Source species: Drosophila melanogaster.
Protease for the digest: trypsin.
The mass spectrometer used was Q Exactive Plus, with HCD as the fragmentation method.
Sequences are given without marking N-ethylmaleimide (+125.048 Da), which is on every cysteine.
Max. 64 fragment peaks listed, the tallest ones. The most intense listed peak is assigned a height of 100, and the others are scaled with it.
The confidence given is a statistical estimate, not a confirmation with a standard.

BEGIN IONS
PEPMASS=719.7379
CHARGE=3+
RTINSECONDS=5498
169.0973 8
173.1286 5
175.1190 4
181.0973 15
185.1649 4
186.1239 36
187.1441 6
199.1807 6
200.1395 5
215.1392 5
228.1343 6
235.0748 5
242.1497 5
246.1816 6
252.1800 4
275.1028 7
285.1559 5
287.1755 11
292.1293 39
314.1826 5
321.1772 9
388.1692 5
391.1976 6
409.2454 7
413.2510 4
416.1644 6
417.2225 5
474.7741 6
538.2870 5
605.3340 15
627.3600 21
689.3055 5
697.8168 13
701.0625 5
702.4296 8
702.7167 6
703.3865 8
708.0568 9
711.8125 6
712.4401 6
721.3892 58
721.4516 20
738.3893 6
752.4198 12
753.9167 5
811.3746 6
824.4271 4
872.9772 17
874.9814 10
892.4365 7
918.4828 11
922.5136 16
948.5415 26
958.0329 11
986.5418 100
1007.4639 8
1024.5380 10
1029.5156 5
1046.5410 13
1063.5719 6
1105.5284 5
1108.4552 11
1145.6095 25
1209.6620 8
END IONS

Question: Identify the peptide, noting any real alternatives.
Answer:
1. GKGAVLRPSLDDPVTIEYVK (secure, 99%)

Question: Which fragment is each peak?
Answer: 246.1816 y2 | 409.2454 y3 | 538.2870 y4 | 752.4198 y6 | 948.5415 y8 | 474.7741 y8++ | 1063.5719 y9 | 738.3893 y13++ | 872.9772 y15++ | 922.5136 y16++ | 958.0329 y17++ | 986.5418 y18++ | 186.1239 b2 | 314.1826 b4 | 413.2510 b5 | 1209.6620 b12 | 605.3340 b12++ | 753.9167 b15++ | 874.9814 b17++ | 1046.5410 y9-NH3 | 169.0973 b2-NH3 | 187.1441 TI-CO internal | 215.1392 TI internal | 228.1343 GAV internal